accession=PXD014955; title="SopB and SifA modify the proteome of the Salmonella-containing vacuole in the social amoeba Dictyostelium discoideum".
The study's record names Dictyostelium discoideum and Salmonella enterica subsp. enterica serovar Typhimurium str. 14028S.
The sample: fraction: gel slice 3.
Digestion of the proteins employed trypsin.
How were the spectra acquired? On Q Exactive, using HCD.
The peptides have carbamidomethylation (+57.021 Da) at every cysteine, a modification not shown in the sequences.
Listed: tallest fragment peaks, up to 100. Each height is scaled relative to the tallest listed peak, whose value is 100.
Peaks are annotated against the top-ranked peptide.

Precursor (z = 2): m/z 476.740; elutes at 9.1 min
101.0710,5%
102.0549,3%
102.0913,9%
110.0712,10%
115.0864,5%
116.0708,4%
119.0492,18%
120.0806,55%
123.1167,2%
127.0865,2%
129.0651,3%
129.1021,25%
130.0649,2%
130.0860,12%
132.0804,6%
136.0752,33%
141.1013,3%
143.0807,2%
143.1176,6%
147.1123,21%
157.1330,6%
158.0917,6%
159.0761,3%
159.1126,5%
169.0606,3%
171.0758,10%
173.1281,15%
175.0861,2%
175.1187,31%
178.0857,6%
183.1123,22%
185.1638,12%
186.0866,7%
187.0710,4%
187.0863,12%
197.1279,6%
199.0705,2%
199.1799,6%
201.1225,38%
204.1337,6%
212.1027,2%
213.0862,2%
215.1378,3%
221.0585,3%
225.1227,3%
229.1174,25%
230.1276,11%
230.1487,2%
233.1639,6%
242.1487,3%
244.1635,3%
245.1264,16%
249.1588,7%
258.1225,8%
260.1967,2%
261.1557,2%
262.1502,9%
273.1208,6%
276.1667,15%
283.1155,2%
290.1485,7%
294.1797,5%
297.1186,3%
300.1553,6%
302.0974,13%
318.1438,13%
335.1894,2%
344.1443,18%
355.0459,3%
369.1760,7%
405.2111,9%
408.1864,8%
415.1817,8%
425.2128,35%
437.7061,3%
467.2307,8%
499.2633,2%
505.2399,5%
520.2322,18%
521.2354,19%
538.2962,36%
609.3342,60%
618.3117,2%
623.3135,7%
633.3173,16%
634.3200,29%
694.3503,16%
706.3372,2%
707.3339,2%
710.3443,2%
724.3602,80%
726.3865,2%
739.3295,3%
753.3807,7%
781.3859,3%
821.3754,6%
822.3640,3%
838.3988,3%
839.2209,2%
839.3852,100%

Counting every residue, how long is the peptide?
A total of 8 residues.

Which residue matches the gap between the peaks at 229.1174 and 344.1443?
The residue matching the gap of 115.0269 is aspartate (D), residue mass 115.0269.

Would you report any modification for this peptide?
No, none to report.

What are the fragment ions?
136.08 [imm Y], 158.09 [y_1-NH3], 159.08 [int DA-CO], 175.12 [y_1], 187.07 [int DA], 201.12 [a_2], 229.12 [b_2], 245.13 [y_2-NH3], 262.15 [y_2], 300.16 [int DAL], 302.10 [int DDA], 344.14 [b_3], 408.19 [y_3-NH3], 415.18 [b_4], 425.21 [y_3], 538.30 [y_4], 609.33 [y_5], 707.33 [y_6-NH3], 724.36 [y_6], 821.38 [y_7-H2O], 822.36 [y_7-NH3], 839.39 [y_7]

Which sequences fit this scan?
{"IDDALYSR": "almost certain, 99%"}

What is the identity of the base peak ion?
mz=839.3852; ion=y_7; description=the last 7 residues (DDALYSR), charge 1+

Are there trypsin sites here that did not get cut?
No, none.